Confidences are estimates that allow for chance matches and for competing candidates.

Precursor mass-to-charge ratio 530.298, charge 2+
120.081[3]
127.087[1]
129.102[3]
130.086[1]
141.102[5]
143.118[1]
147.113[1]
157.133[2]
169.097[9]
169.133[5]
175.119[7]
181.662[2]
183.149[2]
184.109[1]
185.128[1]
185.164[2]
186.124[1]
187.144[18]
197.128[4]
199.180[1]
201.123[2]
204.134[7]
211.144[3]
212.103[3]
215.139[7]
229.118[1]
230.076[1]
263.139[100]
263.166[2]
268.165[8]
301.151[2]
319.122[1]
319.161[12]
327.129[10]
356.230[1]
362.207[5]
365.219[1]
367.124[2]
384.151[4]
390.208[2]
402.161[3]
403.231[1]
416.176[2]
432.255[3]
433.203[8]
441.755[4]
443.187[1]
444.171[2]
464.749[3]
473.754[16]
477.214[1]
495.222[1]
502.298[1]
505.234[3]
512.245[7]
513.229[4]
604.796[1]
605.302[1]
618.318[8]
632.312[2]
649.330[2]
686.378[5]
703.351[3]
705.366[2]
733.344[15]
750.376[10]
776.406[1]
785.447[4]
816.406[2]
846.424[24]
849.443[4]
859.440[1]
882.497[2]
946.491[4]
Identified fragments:
y_1+: 175.119
y_3+: 403.231
y_4+: 502.298
y_5+: 649.330
y_6+: 750.376
y_7+: 849.443
y_8+: 946.491
y_8++: 473.754
b_2+: 211.144
y_5-NH3+: 632.312
y_6-CH4SO+: 686.378
y_6-NH3+: 733.344
y_7-CH4SO+: 785.447
y_8-CH4SO+: 882.497
y_8-CH4SO++: 441.755
y_8-H2O++: 464.749
a_2+: 183.149
Possible sequences: {"LPVTM[+15.9949]VLDR": 0.99}
Chemical formula: C46H82N12O14S | Monoisotopic mass: 1058.5794 Da | Share of listed intensity explained: 21% | Bond coverage: 7 of 8 | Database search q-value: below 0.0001 | Protein: 1-deoxy-D-xylulose-5-phosphate synthase (dxs, P9WNS3) | Position in protein: 407-415 | Taxon: Mycobacterium tuberculosis | Observed mass: 1058.581 Da | Order not fixed by the main ion series: L7-D8
Looks chimeric with: TLLDIDNTR, charge 2, m/z 530.79; its peaks: b_2+ 215.139, y_3+ 390.208, y_4+ 505.234, y_5+ 618.318, y_7+ 846.424

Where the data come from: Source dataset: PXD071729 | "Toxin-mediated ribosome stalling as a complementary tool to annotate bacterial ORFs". The biological material was derived from Mycobacterium tuberculosis H37Rv. Proteins were digested with trypsin. Instrument used: Orbitrap Eclipse.